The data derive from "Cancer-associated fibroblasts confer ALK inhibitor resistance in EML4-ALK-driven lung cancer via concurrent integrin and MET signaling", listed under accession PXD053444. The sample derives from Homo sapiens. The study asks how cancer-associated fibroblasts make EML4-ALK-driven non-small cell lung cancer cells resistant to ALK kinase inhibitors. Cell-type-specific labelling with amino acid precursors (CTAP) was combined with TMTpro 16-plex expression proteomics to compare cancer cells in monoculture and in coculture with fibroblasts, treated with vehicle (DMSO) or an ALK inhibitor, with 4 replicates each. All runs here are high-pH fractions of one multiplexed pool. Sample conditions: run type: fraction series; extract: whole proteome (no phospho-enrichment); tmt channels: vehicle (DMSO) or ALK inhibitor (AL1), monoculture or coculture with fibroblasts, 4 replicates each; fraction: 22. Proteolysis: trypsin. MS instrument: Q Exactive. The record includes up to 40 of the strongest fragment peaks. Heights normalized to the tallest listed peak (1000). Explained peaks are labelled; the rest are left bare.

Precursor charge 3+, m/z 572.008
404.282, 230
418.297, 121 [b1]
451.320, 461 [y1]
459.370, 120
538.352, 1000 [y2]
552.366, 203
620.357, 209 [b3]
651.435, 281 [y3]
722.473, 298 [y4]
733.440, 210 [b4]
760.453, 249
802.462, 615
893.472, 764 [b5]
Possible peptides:
1. (tmtpro)-ISDLC(cam)VALSK(tmtpro), confident
Formula: C63[13C]14H134N14[15N]4O22S
Theoretical neutral mass: 1712.9992 Da
Explained intensity: 70%
Backbone bonds with an ion: 8 of 9
Protein match: Ubiquitin carboxyl-terminal hydrolase 11 (USP11, P51784)
Position in protein: 522-531
Protein's organism: Homo sapiens
Measured neutral mass: 1713.002 Da